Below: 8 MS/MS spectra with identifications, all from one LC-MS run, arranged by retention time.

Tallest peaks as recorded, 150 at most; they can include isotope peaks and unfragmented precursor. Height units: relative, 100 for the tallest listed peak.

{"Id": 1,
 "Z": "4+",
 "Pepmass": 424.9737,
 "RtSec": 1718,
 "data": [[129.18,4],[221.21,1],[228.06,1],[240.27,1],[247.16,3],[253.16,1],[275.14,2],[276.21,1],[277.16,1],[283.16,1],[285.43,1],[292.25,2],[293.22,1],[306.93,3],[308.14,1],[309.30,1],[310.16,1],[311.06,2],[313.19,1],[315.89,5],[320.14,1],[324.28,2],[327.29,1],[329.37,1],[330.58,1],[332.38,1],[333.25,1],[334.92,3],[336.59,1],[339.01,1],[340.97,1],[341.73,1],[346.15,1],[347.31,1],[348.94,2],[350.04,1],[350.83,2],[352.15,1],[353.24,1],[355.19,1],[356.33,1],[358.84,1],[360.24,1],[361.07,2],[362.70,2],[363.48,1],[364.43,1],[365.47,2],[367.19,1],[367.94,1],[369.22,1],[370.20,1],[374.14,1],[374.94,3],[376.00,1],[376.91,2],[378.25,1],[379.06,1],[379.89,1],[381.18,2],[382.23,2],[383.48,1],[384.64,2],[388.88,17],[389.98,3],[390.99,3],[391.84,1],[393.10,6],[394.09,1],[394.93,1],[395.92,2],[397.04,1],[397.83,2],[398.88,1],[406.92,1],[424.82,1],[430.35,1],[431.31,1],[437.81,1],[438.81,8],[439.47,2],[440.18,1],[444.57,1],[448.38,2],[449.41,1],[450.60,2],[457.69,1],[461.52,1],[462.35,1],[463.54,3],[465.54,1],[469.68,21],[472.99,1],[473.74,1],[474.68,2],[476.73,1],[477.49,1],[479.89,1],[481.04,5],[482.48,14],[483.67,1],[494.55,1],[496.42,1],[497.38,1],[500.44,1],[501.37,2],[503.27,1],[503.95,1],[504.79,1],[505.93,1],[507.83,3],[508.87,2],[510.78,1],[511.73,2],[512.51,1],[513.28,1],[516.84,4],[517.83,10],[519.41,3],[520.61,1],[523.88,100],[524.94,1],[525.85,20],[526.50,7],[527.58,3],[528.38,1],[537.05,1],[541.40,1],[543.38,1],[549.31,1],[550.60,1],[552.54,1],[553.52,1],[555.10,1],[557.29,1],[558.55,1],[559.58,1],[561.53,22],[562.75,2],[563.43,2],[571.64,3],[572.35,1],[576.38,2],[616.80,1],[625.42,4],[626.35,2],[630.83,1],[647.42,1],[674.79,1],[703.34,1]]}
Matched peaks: 438.81: y9++; 469.68: y15+++; 482.48: y10++; 523.88: y16+++; 525.85: y11++; 561.53: y12++; 576.38: b5; 625.42: y13++
Matches:
1. KYGVKASSGGGRSSARE (0.99)
Elemental formula: C69H117N25O25
Share of listed intensity explained: 45%
Order not fixed by the main ion series: G3-V4, G9-E17

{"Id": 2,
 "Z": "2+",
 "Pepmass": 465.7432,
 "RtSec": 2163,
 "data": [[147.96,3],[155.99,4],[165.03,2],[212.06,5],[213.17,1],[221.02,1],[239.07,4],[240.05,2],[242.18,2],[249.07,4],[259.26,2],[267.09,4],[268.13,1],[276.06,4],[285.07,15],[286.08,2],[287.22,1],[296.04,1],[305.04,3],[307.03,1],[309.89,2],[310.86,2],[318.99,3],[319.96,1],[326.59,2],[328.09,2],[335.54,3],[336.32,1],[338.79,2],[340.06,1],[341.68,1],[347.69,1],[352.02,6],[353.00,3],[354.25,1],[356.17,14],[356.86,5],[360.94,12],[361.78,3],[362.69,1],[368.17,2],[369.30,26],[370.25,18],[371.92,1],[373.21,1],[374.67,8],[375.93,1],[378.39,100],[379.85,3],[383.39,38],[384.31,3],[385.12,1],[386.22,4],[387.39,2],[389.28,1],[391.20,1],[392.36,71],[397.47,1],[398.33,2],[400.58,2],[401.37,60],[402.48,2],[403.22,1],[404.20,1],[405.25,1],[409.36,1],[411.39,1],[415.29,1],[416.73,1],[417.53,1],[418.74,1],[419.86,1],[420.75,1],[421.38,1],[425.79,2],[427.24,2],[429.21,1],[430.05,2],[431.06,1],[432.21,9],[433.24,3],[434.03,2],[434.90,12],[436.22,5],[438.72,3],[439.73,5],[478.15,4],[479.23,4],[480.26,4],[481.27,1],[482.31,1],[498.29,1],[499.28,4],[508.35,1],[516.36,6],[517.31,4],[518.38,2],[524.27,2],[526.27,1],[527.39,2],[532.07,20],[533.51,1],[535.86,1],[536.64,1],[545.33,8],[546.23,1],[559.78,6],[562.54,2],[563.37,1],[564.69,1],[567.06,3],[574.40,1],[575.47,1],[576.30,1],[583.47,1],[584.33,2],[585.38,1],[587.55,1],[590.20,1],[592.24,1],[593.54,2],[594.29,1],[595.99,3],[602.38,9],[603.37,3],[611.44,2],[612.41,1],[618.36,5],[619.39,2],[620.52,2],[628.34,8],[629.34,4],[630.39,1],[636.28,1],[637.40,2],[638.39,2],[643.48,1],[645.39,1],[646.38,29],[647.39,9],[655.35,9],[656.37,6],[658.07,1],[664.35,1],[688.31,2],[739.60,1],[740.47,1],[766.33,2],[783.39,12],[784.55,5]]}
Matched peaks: 147.96: y1; 267.09: y2-H2O; 276.06: b2; 285.07: y2; 383.39: y6-H2O++ or b6-H2O++; 386.22: y3; 392.36: y6++ or b6++; 432.21: b3; 433.24: b3 13C; 499.28: y4; 527.39: b4-H2O; 545.33: b4; 546.23: b4 13C; 618.36: a5; 628.34: b5-H2O; 646.38: b5; 647.39: b5 13C; 655.35: y5; 783.39: y6 or b6
Matches:
1. FQRLTHE (0.99)
Elemental formula: C41H63N13O12
Share of listed intensity explained: 32%
Order not fixed by the main ion series: F1-Q2

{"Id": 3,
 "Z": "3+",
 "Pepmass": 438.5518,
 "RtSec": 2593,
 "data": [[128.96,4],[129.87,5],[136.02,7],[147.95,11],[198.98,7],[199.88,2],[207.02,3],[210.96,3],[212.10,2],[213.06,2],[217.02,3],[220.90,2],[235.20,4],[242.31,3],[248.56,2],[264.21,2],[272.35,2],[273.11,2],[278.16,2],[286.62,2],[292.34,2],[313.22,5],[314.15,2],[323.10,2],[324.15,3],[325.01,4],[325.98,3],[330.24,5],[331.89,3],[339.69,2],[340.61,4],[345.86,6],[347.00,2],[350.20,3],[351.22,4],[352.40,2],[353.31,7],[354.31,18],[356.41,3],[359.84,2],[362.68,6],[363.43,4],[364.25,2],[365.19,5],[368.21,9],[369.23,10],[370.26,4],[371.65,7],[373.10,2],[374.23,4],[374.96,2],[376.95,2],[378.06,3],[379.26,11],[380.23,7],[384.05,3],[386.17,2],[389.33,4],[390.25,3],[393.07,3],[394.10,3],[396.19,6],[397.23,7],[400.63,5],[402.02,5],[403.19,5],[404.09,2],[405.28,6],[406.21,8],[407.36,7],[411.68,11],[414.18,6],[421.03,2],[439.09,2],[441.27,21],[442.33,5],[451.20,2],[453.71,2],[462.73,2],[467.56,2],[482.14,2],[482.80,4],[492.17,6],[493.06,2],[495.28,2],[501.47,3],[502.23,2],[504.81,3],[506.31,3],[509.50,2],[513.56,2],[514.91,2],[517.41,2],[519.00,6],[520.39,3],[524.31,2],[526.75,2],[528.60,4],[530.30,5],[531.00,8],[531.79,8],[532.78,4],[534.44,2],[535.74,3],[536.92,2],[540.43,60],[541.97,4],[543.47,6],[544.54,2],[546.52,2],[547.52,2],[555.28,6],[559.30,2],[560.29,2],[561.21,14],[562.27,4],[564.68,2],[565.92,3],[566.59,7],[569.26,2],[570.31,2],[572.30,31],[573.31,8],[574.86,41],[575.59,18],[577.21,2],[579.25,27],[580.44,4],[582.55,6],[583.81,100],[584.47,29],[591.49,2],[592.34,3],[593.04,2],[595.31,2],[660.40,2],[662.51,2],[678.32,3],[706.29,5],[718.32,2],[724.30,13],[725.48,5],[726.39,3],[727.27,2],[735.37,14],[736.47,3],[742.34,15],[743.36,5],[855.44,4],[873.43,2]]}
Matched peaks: 136.02: imm Y; 147.95: y1; 313.22: b3; 350.20: y3; 368.21: b6++; 441.27: b4; 442.33: b4 13C; 451.20: y4; 540.43: b9++; 561.21: y5-H2O; 572.30: b5; 573.31: b5 13C; 574.86: b10-H2O++; 579.25: y5; 580.44: y5 13C; 583.81: b10++; 724.30: y6-H2O; 725.48: y6-H2O 13C; 735.37: b6; 736.47: b6 13C; 742.34: y6; 743.36: y6 13C; 873.43: y7
Matches:
1. KLAQMYKTDSE (0.99)
Elemental formula: C56H92N14O20S
Share of listed intensity explained: 45%
Order not fixed by the main ion series: K1-A3

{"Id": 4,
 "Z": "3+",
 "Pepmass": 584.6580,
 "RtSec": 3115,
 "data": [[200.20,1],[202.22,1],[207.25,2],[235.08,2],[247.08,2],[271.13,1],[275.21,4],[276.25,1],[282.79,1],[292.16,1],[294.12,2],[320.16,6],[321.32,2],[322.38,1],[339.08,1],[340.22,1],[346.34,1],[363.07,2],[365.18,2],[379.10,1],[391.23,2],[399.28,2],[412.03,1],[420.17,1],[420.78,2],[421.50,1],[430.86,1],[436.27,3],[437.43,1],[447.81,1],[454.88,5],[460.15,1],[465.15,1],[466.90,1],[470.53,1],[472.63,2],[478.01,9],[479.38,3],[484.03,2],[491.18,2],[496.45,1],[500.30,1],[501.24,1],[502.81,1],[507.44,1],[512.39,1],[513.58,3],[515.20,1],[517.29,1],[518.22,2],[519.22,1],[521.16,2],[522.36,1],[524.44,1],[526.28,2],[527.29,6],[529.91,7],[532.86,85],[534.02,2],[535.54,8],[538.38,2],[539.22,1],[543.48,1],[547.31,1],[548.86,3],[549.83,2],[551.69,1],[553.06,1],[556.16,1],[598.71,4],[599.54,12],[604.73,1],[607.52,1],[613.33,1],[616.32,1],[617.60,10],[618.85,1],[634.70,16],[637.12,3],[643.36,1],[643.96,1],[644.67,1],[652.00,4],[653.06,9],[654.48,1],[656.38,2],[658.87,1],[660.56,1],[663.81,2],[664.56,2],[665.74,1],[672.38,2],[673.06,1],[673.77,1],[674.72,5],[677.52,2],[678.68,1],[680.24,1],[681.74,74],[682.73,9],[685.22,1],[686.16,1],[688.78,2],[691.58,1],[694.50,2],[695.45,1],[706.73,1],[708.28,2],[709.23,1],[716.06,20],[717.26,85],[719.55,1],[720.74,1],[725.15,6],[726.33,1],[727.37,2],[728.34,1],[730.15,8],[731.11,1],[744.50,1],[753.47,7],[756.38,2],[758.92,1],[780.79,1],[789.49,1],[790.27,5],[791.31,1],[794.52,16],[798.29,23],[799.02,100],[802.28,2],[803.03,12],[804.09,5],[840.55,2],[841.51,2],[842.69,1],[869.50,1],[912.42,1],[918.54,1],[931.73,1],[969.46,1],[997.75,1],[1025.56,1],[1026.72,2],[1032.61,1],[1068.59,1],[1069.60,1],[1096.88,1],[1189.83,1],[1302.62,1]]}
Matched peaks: 320.16: b3; 365.18: y3; 436.27: y4; 454.88: y13+++; 513.58: y9++; 532.86: y15+++; 548.86: y10++; 617.60: y11++; 653.06: y12++; 677.52: y6; 678.68: y6 13C; 681.74: y13++; 717.26: y14++; 727.37: b8; 730.15: b15++; 798.29: y15++; 840.55: y7; 841.51: y7 13C
Matches:
1. GVYAGAHAGKYIKAAKF (0.99)
Elemental formula: C83H126N22O20
Share of listed intensity explained: 45%
Order not fixed by the main ion series: G1-V2, G9-K10, I12-K13, K16-F17

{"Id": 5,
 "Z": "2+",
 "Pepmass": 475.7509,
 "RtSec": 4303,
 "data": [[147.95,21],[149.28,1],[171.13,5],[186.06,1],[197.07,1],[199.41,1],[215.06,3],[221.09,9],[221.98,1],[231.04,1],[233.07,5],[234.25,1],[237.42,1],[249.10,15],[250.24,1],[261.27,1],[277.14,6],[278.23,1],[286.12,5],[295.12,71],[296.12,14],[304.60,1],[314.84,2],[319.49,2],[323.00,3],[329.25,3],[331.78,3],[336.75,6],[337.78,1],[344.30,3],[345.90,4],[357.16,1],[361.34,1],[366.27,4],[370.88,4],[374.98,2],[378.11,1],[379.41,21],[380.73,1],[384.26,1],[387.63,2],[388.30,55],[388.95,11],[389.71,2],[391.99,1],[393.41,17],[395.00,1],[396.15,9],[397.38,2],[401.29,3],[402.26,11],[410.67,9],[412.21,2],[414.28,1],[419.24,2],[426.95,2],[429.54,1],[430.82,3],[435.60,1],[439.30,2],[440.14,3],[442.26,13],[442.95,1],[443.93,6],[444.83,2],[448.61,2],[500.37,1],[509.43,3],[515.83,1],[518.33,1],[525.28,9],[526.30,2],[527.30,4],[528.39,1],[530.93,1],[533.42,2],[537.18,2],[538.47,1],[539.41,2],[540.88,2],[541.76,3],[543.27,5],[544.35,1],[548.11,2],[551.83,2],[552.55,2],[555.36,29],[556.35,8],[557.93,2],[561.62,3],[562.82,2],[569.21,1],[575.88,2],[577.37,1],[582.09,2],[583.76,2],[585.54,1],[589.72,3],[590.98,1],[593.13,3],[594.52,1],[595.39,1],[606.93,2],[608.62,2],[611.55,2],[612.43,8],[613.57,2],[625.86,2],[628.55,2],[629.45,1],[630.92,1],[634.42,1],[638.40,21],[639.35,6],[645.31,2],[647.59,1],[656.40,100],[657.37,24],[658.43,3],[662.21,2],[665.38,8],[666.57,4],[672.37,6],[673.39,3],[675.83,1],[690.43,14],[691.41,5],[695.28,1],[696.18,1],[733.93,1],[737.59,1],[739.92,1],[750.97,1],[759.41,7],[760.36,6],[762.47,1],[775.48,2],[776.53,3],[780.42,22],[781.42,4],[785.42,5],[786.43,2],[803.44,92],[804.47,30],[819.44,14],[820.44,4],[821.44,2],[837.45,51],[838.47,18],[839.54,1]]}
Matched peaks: 147.95: y1; 171.13: b2; 277.14: y2-H2O; 286.12: b3; 295.12: y2; 396.15: y3; 402.26: b7++; 419.24: y7++; 442.26: b4; 555.36: b5; 556.35: b5 13C; 638.40: b6-H2O; 656.40: b6; 657.37: b6 13C; 665.38: y5; 666.57: y5 13C; 775.48: a7; 780.42: y6; 781.42: y6 13C; 785.42: b7-H2O; 803.44: b7; 804.47: b7 13C; 819.44: y7-H2O; 837.45: y7; 838.47: y7 13C
Matches:
1. IGDRLTFE (0.99)
Elemental formula: C42H67N11O14
Share of listed intensity explained: 58%
Order not fixed by the main ion series: none

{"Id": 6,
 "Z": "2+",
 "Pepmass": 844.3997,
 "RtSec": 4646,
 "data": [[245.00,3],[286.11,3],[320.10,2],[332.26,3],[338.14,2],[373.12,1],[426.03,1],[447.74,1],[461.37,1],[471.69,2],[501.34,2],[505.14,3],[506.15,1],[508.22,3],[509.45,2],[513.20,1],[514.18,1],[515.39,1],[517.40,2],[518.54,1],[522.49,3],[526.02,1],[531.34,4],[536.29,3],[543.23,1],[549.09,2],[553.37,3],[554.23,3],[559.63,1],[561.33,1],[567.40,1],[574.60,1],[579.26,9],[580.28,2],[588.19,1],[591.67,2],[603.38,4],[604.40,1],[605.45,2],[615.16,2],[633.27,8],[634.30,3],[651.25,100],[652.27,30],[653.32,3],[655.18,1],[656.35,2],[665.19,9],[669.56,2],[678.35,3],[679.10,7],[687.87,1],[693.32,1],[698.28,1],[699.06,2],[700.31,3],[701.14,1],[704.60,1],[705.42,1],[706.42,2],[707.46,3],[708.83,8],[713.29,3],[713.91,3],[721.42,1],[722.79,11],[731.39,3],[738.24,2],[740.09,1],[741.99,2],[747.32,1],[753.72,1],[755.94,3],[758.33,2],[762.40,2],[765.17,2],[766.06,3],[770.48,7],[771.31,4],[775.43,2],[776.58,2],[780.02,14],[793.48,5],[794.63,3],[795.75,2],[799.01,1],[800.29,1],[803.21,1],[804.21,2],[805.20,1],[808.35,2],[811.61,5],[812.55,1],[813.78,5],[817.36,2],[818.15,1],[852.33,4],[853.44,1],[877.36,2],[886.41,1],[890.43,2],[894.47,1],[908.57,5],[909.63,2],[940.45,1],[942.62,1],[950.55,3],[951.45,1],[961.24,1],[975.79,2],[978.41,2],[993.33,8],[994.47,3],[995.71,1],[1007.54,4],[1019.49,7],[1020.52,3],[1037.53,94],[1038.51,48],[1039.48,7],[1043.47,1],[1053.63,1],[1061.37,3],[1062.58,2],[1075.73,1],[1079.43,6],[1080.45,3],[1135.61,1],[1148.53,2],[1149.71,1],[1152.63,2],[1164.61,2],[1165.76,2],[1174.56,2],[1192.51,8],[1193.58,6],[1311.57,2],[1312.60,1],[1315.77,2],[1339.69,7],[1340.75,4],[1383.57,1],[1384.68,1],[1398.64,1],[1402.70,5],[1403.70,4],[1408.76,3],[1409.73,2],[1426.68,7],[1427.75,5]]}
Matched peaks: 245.00: y2; 286.11: b2; 332.26: y3; 508.22: a4; 536.29: b4; 633.27: b5-H2O; 651.25: b5; 652.27: b5 13C; 722.79: b12++; 738.24: b6; 780.02: y13++; 877.36: b7-NH3; 950.55: y8; 951.45: y8 13C; 1019.49: y9-H2O; 1037.53: y9; 1038.51: y9 13C; 1079.43: b9-NH3; 1080.45: b9-NH3 13C; 1192.51: b10-NH3; 1193.58: b10-NH3 13C; 1339.69: b11-NH3; 1340.75: b11-NH3 13C; 1402.70: y12; 1403.70: y12 13C; 1426.68: b12-NH3; 1427.75: b12-NH3 13C
Matches:
1. (ac)-SRSYDSRTTIFSPE (0.99)
Elemental formula: C72H110N20O27
Share of listed intensity explained: 58%
Order not fixed by the main ion series: S3-Y4, R7-F11, P13-E14

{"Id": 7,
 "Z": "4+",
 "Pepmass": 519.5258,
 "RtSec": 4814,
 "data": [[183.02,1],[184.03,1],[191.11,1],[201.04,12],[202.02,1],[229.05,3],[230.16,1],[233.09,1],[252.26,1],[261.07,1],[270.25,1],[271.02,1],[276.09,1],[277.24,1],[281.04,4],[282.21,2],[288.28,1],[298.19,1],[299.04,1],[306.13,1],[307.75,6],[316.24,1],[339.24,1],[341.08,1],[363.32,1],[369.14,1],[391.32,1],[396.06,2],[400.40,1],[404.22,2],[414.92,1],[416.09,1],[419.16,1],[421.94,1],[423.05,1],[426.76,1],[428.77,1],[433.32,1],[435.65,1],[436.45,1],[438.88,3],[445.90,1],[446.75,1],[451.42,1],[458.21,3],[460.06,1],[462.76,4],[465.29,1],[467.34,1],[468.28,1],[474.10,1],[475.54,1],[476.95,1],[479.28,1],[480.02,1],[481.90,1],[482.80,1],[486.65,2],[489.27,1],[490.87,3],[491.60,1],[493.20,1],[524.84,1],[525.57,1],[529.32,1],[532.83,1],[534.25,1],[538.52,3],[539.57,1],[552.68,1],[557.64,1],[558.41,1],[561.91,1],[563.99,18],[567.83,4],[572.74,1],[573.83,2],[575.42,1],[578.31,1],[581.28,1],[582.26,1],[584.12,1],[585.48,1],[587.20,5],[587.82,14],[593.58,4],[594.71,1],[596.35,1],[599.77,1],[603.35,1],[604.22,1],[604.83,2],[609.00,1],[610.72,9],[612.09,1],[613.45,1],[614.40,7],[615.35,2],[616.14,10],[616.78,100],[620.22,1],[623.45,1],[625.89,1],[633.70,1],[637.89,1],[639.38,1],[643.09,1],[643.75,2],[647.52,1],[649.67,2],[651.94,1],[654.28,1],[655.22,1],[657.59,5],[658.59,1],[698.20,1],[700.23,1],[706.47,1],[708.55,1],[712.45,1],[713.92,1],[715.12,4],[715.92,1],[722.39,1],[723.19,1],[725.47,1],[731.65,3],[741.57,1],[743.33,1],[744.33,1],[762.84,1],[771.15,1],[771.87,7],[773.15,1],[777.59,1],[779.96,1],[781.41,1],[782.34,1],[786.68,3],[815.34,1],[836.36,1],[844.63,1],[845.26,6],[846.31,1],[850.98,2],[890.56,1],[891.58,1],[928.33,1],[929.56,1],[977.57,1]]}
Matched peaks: 201.04: a2; 229.05: b2; 307.75: y5++; 563.99: y14+++; 587.82: y15+++; 610.72: y16-H2O+++ or y16-NH3+++; 614.40: y5; 615.35: y5 13C; 616.78: y16+++; 657.59: y11++; 715.12: y12++; 731.65: b13++; 845.26: y14++
Matches:
1. DLSAFIDKHASFEPIKKE (0.99)
Elemental formula: C95H147N23O29
Share of listed intensity explained: 56%
Order not fixed by the main ion series: D1-L2, F5-I6, K8-E13, P14-E18

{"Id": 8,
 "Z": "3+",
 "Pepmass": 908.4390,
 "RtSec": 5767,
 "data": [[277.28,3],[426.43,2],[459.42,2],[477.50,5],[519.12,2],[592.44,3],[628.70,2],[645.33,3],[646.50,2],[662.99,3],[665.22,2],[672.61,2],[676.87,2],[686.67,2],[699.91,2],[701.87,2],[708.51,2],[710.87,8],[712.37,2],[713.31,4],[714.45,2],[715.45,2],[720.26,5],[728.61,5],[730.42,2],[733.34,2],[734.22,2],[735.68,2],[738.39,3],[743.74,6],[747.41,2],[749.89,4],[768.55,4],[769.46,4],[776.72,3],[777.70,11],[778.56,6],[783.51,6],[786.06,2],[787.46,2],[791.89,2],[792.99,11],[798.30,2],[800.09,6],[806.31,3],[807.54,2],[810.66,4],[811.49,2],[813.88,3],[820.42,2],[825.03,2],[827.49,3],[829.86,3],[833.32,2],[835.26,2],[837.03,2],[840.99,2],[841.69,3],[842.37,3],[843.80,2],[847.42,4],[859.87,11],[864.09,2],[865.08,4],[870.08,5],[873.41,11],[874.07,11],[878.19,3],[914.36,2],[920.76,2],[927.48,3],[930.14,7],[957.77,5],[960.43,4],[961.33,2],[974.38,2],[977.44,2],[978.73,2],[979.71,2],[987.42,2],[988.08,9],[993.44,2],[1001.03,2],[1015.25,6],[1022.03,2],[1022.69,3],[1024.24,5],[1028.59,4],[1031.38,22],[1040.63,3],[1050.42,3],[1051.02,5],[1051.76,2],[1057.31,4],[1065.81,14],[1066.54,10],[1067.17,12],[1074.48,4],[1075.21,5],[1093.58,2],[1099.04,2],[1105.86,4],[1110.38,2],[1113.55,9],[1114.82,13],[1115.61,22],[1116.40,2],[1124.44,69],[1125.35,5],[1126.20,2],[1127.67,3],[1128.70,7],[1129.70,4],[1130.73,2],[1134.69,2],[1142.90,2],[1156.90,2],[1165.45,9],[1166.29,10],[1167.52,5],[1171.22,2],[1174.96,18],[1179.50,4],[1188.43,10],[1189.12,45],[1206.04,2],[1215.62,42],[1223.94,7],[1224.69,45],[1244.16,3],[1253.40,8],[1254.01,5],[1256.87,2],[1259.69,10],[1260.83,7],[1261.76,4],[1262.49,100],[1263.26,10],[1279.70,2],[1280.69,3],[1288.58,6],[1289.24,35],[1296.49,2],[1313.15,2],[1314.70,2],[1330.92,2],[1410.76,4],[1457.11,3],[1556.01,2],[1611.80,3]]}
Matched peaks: 645.33: b6-H2O; 646.50: b6-H2O 13C; 777.70: b22-H2O+++; 792.99: y22+++; 825.03: y15++; 859.87: b24+++; 873.41: y16++; 930.14: y17++; 960.43: b9-H2O; 961.33: b9-H2O 13C; 1031.38: y19++; 1065.81: b20-H2O++; 1066.54: y20++; 1113.55: y10; 1124.44: y21++ or b21++; 1165.45: b22-H2O++; 1174.96: b22++; 1188.43: y22++; 1262.49: y23++
Matches:
1. TVFEDASDIPHADVIPHTTTVTVEE (0.99)
Elemental formula: C119H183N29O44
Share of listed intensity explained: 34%
Order not fixed by the main ion series: T1-V2, E4-D5, S7-D8, H11-I15, P16-T22, V23-E24

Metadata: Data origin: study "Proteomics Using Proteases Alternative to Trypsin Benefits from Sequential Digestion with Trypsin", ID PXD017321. Origin (species): Schizosaccharomyces pombe OY26. Conditions of this sample: strain: oy26; material: whole cell lysate; extract: in-gel digest with GluC. Protein digestion was performed with Glu-C. How were the spectra acquired? On LTQ Orbitrap Elite, using CID. Expect fragment mass errors of up to 0.5 m/z.